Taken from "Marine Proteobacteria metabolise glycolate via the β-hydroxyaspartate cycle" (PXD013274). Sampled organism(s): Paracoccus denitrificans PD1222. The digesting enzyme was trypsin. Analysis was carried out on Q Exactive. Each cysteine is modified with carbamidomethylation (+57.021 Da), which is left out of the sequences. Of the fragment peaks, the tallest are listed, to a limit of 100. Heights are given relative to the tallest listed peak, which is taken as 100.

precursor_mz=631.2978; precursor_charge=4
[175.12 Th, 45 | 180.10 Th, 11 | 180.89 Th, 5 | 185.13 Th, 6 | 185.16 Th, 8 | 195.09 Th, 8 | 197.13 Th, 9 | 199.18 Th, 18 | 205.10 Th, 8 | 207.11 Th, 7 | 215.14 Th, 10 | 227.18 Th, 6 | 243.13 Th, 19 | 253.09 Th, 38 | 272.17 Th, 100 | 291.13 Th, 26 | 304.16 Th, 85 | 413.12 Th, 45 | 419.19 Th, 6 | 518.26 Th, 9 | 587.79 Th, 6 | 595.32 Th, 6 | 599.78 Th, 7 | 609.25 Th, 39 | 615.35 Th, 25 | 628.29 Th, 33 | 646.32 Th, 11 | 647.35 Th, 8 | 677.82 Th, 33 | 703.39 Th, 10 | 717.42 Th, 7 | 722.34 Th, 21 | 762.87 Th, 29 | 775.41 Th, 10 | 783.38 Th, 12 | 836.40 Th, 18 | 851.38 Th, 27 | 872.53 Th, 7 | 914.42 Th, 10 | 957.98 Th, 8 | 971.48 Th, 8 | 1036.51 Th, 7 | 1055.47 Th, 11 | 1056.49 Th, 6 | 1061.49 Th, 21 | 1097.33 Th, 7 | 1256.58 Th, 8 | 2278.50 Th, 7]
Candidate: DHCPVLEFGLVGHFMHQVDER (prob. 99%)
Modifications: only the fixed ones
Monoisotopic mass: 2521.1631 Da
Precursor mass error: -0.4 ppm
Share of listed intensity explained: 63%
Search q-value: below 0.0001
Protein: Succinyl-diaminopimelate desuccinylase (dapE, A1B5Y2)
Explained peaks: 175.12 [y1], 195.09 [GH internal], 197.13 [PV internal], 205.10 [FG internal], 215.14 [LE-CO internal], 243.13 [LE internal], 253.09 [b2], 304.16 [y2], 413.12 [b3], 419.19 [y3], 518.26 [y4], 599.78 [y9++], 609.25 [b5], 628.29 [y10++], 646.32 [y5], 677.82 [y11++], 722.34 [b6], 762.87 [y13++], 783.38 [y6], 836.40 [y14++], 851.38 [b7], 914.42 [y7], 1055.47 [b9], 1061.49 [y8]